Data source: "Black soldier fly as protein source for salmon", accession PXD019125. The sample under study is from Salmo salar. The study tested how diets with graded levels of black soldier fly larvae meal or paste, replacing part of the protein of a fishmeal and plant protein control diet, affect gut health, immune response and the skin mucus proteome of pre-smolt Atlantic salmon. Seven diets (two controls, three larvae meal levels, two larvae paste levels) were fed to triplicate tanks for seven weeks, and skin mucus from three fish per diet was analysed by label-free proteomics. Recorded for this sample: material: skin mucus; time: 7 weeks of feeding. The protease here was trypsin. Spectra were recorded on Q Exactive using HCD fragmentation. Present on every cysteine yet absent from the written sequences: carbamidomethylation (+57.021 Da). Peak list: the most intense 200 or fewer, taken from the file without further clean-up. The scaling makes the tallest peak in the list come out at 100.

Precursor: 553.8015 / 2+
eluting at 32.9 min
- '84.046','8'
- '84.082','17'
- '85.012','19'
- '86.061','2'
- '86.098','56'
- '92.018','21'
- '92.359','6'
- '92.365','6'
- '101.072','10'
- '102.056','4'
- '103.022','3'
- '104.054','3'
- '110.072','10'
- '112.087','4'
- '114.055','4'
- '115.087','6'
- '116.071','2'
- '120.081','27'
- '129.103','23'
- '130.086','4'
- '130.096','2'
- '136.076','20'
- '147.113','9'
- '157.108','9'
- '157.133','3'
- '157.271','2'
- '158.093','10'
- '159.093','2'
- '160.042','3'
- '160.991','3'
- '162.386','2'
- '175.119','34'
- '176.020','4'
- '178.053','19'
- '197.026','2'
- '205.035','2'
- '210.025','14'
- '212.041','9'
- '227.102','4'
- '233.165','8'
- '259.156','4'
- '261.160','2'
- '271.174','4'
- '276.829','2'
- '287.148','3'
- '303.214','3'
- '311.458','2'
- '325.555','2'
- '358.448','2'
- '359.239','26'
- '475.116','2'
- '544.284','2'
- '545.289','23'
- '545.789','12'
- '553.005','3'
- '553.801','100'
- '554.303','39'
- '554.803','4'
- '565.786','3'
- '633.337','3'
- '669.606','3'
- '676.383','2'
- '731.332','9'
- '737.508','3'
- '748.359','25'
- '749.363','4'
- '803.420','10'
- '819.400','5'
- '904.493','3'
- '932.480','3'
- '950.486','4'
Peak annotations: 175.12: y1, 359.24: y3, 803.42: y7, 950.49: y8, 633.34: b5, 748.36: b6, 819.40: b7, 932.48: b8, 157.11: y1-H2O, 158.09: y1-NH3, 271.17: y2-NH3, 287.15: b2-NH3, 731.33: b6-NH3, 545.29: prec-NH3^2+, 553.80: prec^2+, 84.05: immonium E-H2O, 86.10: immonium L/I, 102.06: immonium E, 112.09: immonium R-NH3, 120.08: immonium F, 545.79: prec-NH3^2+ isotope, 554.30: prec^2+ isotope, 554.80: prec^2+ 2nd isotope, 749.36: b6 isotope
Potential peptides:
- RFSIEDALR: 99%
PTMs: none | Calculated mass: 1105.5880 Da | Precursor error: +0.4 ppm | Matched intensity: 60% | Bonds covered: 6 of 8 | Precursor neutral mass: 1105.588 Da | Order taken from the database: S3-E5